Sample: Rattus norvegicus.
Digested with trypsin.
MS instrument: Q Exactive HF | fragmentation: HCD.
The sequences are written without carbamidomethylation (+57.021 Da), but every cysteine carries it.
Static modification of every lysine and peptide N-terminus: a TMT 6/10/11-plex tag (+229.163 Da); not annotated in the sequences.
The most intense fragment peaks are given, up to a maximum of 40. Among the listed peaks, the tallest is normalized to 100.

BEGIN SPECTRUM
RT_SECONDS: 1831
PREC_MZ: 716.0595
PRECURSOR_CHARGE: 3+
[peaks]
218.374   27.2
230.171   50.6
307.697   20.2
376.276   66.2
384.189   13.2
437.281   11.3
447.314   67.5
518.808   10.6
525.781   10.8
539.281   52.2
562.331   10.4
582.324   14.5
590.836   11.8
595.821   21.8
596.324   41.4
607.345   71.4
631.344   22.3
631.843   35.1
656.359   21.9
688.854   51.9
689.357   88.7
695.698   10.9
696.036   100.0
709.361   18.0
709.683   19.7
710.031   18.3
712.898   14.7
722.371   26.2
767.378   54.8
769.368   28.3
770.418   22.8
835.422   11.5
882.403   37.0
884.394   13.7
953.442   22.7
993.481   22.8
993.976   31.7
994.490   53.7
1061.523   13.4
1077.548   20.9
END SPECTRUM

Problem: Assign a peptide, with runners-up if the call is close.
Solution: KTGQYSGMLDCAK (confidence 99%)

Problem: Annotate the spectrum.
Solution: 230.17 (whole tag) | 376.28 (y1) | 437.28 (b4 2+) | 447.31 (y2) | 518.81 (b5 2+) | 562.33 (b6 2+) | 582.32 (b7-NH3 2+) | 590.84 (b7 2+) | 607.35 (y3) | 656.36 (b8 2+) | 712.90 (b9 2+) | 722.37 (y4) | 770.42 (b10 2+)
Likely co-fragmented peptide: LRDNYGELADCCAK, 3+, precursor 715.03. Ions: 767.38 (y4) | 882.40 (y5) | 953.44 (y6) | 1077.55 (b7)